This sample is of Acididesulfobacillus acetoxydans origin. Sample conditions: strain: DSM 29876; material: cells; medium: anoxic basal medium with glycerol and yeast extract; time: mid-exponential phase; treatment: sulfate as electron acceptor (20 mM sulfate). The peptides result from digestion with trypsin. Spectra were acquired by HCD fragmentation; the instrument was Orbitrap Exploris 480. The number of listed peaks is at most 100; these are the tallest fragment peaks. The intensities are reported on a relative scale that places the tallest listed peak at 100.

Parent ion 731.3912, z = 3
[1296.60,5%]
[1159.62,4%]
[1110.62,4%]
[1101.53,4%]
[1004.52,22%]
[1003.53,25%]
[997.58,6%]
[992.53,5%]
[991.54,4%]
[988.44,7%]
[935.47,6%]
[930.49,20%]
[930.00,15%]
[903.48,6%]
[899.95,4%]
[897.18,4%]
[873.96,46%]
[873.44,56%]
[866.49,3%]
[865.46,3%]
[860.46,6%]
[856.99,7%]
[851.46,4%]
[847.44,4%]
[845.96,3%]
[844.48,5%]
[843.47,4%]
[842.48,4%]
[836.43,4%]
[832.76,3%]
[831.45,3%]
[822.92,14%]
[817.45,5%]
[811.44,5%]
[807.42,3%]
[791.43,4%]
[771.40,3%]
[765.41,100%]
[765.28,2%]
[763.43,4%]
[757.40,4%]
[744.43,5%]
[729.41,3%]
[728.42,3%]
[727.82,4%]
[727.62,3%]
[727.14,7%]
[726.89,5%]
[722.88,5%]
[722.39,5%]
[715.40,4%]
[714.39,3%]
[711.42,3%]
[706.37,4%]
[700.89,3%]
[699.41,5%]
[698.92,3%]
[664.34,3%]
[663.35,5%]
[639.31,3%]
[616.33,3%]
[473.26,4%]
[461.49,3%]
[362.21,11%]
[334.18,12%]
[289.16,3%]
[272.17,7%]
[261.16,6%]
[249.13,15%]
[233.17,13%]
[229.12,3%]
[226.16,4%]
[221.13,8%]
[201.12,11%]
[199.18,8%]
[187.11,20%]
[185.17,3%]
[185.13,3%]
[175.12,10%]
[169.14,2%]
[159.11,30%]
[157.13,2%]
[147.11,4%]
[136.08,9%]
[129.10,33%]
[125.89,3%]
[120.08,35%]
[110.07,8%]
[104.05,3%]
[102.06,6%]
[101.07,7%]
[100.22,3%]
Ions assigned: 101.07 is immonium Q; 102.06 is immonium E; 104.05 is immonium M; 120.08 is immonium F; 157.13 is int. AI-CO; 159.11 is a(2); 175.12 is y(1); 185.13 is int. AI; 187.11 is b(2); 233.17 is int. FL-CO; 261.16 is int. FL; 334.18 is b(3); 362.21 is int. FLT; 663.35 is b(6); 765.41 is y(13) 2+; 822.92 is y(14) 2+; 873.44 is y(15) 2+; 930.00 is y(16) 2+; 991.54 is y(8); 1003.53 is y(17) 2+
Best match: SVFLTDPQAIESESMRLIR
Conf.: 0.90
Modifications: none; Molecular formula: C95H158N26O31S; Precursor mass error: +9.6 ppm; Explained intensity: 47%; Cleavages seen: 7 of 18; Organism: Acididesulfobacillus acetoxydans